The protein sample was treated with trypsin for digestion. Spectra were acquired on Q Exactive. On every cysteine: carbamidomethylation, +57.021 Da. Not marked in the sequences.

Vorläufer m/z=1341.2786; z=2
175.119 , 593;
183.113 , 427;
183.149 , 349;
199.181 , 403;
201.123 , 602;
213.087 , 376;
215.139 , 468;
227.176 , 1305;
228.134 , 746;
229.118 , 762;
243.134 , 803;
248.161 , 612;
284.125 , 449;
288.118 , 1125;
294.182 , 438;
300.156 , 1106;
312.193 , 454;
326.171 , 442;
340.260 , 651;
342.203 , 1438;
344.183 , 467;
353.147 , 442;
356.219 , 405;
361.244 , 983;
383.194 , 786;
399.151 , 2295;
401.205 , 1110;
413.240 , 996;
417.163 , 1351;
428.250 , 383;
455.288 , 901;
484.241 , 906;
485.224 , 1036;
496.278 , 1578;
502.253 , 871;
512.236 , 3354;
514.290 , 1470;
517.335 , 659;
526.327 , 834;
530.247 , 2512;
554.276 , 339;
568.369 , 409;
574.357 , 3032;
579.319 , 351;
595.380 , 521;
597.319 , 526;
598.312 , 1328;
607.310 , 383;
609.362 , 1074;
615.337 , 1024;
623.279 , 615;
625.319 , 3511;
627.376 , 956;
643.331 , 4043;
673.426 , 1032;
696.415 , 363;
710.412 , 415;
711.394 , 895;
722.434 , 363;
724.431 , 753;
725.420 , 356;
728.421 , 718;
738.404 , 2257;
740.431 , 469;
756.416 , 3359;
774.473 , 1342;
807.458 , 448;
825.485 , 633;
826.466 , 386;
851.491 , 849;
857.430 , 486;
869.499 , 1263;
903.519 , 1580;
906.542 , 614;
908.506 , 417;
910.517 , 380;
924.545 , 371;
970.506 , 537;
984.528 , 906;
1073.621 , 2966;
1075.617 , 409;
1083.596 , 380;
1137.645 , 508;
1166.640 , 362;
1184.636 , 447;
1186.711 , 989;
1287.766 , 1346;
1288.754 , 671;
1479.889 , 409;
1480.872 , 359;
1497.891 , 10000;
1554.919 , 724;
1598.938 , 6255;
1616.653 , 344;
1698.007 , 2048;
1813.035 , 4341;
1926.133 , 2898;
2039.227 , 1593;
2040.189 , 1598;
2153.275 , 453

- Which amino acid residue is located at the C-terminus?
  K, that is, lysine.

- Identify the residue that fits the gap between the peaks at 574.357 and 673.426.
  A gap of 99.069 fits valine (V), residue mass 99.068.

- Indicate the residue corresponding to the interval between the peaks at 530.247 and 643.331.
  The distance between the peaks is 113.084, which fits the residue mass of leucine or isoleucine (L/I), 113.084.

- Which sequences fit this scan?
  ETADLLLLDVTPLTLGIETVGGVLTK, 99%

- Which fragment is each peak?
  183.113 VT-H2O internal; 199.181 LL-CO internal; 201.123 VT internal; 213.087 b2-H2O; 215.139 LT internal; 227.176 LL internal; 229.118 DL internal; 243.134 IE internal; 248.161 y2; 284.125 b3-H2O; 288.118 TAD internal; 294.182 TPL-H2O internal; 300.156 ADL internal; 312.193 TPL internal; 326.171 IET-H2O internal; 340.260 LLL internal; 342.203 DLL internal; 344.183 IET internal; 361.244 y3; 399.151 b4-H2O; 401.205 TADL internal; 413.240 ADLL internal; 417.163 b4; 455.288 DLLL internal; 502.253 a5; 512.236 b5-H2O; 517.335 y5; 530.247 b5; 574.357 y6; 595.380 PLTLGI internal; 615.337 a6; 625.319 b6-H2O; 643.331 b6; 673.426 y7; 728.421 a7; 738.404 b7-H2O; 756.416 b7; 774.473 y8; 851.491 b8-H2O; 869.499 b8; 903.519 y9; 984.528 b9; 1073.621 y11; 1083.596 b10; 1166.640 b11-H2O; 1184.636 b11; 1186.711 y12; 1287.766 y13; 1479.889 y15-H2O; 1480.872 y15-NH3; 1497.891 y15; 1598.938 y16; 1698.007 y17; 1813.035 y18; 1926.133 y19

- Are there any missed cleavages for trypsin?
  Zero missed sites.

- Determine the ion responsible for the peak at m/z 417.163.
  The ion at m/z 417.163 is b4, corresponding to the first 4 residues (ETAD), charge 1+.

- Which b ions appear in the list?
  b4, b5, b6, b7, b8, b9, b10 and b11.